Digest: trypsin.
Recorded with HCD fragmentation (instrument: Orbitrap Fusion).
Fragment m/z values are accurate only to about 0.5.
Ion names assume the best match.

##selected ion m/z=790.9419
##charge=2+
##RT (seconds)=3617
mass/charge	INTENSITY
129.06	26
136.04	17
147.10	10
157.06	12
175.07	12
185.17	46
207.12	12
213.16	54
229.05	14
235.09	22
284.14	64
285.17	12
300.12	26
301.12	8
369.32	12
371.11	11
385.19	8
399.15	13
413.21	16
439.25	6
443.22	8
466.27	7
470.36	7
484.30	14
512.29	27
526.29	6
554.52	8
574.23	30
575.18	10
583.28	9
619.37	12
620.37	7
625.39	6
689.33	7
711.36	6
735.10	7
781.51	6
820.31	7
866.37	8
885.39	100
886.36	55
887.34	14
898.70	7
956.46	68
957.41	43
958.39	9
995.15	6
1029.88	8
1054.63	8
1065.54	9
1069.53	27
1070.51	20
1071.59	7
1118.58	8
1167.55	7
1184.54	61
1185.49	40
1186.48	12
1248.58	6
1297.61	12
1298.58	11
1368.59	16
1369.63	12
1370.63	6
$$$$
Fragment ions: [(175.07, "y1"), (574.23, "y4"), (689.33, "y5"), (885.39, "y7"), (443.22, "y7^2"), (956.46, "y8"), (1069.53, "y9"), (1184.54, "y10"), (1297.61, "y11"), (1368.59, "y12"), (213.16, "b2"), (284.14, "b3"), (512.29, "b5"), (625.39, "b6"), (157.06, "y1-18"), (526.29, "y9-18^2"), (1167.55, "y10-17"), (185.17, "a2"), (369.32, "a4"), (484.30, "a5"), (136.04, "immonium Y"), (575.18, "y4 isotope"), (886.36, "y7 isotope"), (957.41, "y8 isotope"), (1070.51, "y9 isotope"), (1185.49, "y10 isotope"), (1298.58, "y11 isotope"), (1369.63, "y12 isotope")]
Peptide: LVAIDIAPVDYHVR
Match confidence: 0.99
Mods: none
Formula: C73H117N19O20
Monoisotopic mass: 1579.8722 Da
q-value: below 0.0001
Measured neutral mass: 1579.869 Da